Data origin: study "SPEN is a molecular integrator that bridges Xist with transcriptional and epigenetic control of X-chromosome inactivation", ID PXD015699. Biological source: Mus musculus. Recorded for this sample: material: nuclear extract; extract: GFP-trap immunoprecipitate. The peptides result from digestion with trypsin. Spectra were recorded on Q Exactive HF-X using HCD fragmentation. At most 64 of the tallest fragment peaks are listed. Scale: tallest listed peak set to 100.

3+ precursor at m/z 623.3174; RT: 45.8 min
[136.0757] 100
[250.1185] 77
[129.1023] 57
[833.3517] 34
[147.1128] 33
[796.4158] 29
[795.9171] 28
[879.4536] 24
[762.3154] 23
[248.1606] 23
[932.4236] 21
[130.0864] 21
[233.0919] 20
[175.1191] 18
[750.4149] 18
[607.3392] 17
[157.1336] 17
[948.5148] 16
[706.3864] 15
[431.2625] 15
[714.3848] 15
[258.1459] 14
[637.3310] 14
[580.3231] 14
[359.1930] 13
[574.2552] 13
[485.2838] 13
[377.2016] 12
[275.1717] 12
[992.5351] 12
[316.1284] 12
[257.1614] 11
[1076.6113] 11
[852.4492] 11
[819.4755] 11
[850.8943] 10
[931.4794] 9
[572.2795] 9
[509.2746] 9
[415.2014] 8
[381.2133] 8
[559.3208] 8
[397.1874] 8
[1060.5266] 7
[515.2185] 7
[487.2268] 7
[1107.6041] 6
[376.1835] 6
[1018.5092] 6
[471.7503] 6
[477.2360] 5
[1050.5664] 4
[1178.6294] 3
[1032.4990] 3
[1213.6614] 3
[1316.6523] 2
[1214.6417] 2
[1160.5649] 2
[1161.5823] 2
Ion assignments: 147.1128 = y1 +K, 275.1717 = y2 +Q, 431.2625 = y4 +GV, 559.3208 = y5 +Q, 706.3864 = y6 +F, 819.4755 = y7 +L, 948.5148 = y8 +E, 1076.6113 = y9 +K, 1213.6614 = y10 +H, 607.3392 = y10++, 714.3848 = y12++ +DV, 795.9171 = y13++ +Y, 129.1023 = y1-H2O, 130.0864 = y1-NH3, 257.1614 = y2-H2O, 258.1459 = y2-NH3, 250.1185 = a2, 136.0757 = Imm-Y, 796.4158 = y13++ M+1
Peptide call: NYYDVHKELFQGVQK - secure
Molecular formula: C86H126N22O25; Theoretical neutral mass: 1866.9264 Da; Explained intensity: 53%; Cleavages seen: 11 of 14; From protein: Protein regulator of cytokinesis 1 (Prc1, Q99K43); Protein positions: 343-357; Taxon: Mus musculus; Precursor neutral mass: 1866.930 Da; Stretches of unproven order: N1-Y2, D4-V5, G12-V13